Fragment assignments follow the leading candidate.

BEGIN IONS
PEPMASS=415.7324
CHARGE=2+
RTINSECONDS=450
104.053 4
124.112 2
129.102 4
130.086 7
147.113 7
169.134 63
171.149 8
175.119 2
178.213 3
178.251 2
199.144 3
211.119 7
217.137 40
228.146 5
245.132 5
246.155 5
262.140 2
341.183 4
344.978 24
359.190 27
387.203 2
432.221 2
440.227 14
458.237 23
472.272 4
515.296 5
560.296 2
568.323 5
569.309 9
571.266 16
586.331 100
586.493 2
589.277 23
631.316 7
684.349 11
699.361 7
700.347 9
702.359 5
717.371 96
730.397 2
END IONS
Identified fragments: immonium M (104.053), y1-H2O (129.102), y1-NH3 (130.086), y1 (147.113), a2 (217.137), int(AR) (228.146), b2 (245.132), y2 (262.140), y3-H2O (341.183), y3 (359.190), int(ARPD) (440.227), b4 (472.272), y4 (515.296), y5-H2O (568.323), y5-NH3 (569.309), y5 (586.331), b6 (684.349), y6-H2O (699.361), y6-NH3 (700.347), y6 (717.371)
Hits:
1) LMARPDK, 0.99
Modified residues: none | Calculated mass: 829.4480 Da | Error: +2.7 ppm | Cleavages seen: 6 of 6 | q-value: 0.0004 | From protein: Uncharacterized protein (I4F81_007035, A0ACC3C3F5) | Neutral mass: 829.450 Da | Order not fixed by the main ion series: none

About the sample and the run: Taxon: Pyropia haitanensis. The study asks how the intertidal red alga Neoporphyra haitanensis responds at the protein level to desiccation and rehydration cycling. Thalli were air-dried to set relative water contents and then rehydrated. These runs compare fully hydrated thalli with thalli dried to 5% relative water content, using label-free proteomics. Conditions of this sample: material: thalli; treatment: desiccation to 5% relative water content. The digestion used trypsin. Which instrument and fragmentation? Orbitrap Fusion Lumos and HCD.